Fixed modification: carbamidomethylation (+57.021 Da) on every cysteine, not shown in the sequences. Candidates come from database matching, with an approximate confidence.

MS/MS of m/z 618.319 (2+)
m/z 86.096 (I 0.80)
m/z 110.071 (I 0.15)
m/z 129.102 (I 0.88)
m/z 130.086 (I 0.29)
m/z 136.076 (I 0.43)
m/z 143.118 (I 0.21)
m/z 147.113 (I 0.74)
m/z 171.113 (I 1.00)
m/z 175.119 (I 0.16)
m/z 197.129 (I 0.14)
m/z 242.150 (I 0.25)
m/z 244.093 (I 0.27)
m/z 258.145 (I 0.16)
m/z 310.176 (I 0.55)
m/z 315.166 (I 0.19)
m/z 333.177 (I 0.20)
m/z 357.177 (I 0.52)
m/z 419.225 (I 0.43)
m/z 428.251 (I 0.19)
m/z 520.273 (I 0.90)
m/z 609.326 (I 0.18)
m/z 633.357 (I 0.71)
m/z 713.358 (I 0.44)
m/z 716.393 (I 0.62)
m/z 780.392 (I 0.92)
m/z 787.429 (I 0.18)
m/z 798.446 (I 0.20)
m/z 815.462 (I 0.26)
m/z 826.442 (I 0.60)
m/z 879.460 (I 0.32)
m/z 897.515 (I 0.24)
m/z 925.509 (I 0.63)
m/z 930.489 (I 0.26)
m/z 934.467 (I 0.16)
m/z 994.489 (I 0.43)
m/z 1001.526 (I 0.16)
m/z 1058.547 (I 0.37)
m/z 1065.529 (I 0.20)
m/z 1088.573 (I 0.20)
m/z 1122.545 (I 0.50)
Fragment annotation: immonium L/I (86.096); y1-H2O (129.102); y1-NH3 (130.086); a2 (143.118); y1 (147.113); b2 (171.113); b3 (242.150); GAD internal (244.093); y2-NH3 (258.145); b4 (357.177); y4 (419.225); y5 (520.273); y6 (633.357); y7-CH4SO (716.393); y7 (780.392); y8-CH4SO (815.462); y8 (879.460); y9-CH4SO (930.489); y9 (994.489); y10-CH4SO (1001.526); y11-CH4SO (1058.547); y10 (1065.529); y11 (1122.545)
Putative IDs:
1. LGADVM[+15.9949]ITGSQK, probability 99%
Modified residues: oxidation on M6; Theoretical neutral mass: 1234.6227 Da; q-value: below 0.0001; Observed mass: 1234.623 Da

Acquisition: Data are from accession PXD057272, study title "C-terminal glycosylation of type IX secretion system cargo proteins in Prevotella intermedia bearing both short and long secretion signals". Organism(s): Prevotella intermedia ATCC 25611 = DSM 20706. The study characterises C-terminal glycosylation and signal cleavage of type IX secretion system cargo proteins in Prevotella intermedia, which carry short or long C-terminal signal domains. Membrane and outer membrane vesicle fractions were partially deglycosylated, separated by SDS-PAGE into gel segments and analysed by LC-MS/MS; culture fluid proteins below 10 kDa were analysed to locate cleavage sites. Conditions of this sample: strain: ATCC 25611; medium: brain-heart infusion and tryptic soy broth with hemin, vitamin K and cysteine; time: 24 h growth. Proteolysis: trypsin. Acquired on Orbitrap Fusion Lumos.